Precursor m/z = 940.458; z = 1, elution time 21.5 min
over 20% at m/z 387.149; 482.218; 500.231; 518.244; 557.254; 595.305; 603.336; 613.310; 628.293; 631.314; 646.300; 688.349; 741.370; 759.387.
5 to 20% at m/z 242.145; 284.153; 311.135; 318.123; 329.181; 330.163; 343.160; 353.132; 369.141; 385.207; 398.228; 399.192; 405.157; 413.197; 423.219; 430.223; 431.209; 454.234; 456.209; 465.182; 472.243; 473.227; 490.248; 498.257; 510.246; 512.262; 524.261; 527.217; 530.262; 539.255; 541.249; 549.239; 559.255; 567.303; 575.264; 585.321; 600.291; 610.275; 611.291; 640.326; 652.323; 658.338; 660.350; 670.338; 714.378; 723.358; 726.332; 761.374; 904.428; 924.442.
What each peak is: b5-18 = 500.231; b6-18 = 613.310; b5 = 518.244; b8 = 759.387; b8-18 = 741.370; b6 = 631.314; a6 = 603.336; b7 = 688.349; b7-18 = 670.338; b4-18 = 413.197; a5 = 490.248; internal TDT = 318.123; internal IGA = 242.145; a7 = 660.350; b3 = 330.163; internal TDTS = 405.157; y7 = 726.332; b4 = 431.209; y4 = 423.219; y5 = 510.246; internal SIGA = 329.181; y6 = 611.291
Proposed peptide: ITDTSIGAY - 0.98
Modifications: none; Share of listed intensity explained: 46%; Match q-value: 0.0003; Protein match: Collagen alpha-1(XII) chain (COL12A1, Q99715); Species: Homo sapiens; Observed mass: 939.451 Da; Stretches of unproven order: I1-T2

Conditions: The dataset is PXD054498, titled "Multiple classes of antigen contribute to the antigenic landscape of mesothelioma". Sample origin: Homo sapiens. Experimental condition: material: pleural effusion cells; clinical group: epithelioid malignant pleural mesothelioma; extract: HLA class I peptides (W6/32 immunoprecipitation). No protease digestion was performed before the peptides were measured. Mass spectrometer: Bruker Daltonics timsTOF series.